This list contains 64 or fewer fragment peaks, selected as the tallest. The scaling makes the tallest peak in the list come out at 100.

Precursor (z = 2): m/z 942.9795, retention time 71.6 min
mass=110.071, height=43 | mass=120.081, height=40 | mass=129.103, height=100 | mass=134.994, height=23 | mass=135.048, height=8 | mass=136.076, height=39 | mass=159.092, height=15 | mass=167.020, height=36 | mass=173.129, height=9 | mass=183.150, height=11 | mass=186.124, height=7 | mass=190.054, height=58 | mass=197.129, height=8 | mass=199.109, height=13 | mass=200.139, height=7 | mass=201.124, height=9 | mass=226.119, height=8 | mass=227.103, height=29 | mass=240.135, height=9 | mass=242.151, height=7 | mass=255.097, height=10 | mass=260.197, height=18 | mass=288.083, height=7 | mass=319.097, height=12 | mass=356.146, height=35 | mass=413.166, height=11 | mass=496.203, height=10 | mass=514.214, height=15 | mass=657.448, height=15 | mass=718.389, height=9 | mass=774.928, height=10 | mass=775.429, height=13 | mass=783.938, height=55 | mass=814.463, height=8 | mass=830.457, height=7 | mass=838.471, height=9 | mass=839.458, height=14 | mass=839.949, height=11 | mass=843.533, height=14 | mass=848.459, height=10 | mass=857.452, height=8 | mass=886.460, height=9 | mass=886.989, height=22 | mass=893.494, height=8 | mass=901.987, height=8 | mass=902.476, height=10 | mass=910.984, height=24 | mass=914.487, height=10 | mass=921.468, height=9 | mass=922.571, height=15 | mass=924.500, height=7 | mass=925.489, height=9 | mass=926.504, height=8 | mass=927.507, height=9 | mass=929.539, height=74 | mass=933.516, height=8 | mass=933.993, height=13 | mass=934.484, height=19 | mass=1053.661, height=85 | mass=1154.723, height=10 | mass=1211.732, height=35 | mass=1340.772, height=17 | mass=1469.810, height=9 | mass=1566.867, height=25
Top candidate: [Acetyl]-M[Oxidation]EPEEGTPLWRLQKL 99%
Mods: acetylation on the N-terminus and oxidation on M1
Calculated monoisotopic mass: 1883.9451 Da
Assigned peaks:
- y2, 260.197
- y5, 657.448
- y8, 1053.661
- y10, 1211.732
- y11, 1340.772
- y12, 1469.810
- y13, 1566.867
- y13(2+), 783.938
- y14(2+), 848.459
- b1, 190.054
- b2, 319.097
- y13-18(2+), 774.928
- y13-17(2+), 775.429
- y14-18(2+), 839.458
- y14-17(2+), 839.949
- b2-64, 255.097
- p-64(2+), 910.984
- internal EPE, 356.146
- internal PEEG, 413.166
- internal PEEGT, 514.214
- imm W, 159.092

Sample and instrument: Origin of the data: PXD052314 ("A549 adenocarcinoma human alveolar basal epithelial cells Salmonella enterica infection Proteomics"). Organisms in this study: Escherichia coli and Homo sapiens. Sample conditions: strain: A549; material: cells. Protease treatment was omitted before the peptides were measured. Instrument and fragmentation method: Orbitrap Exploris 480, HCD.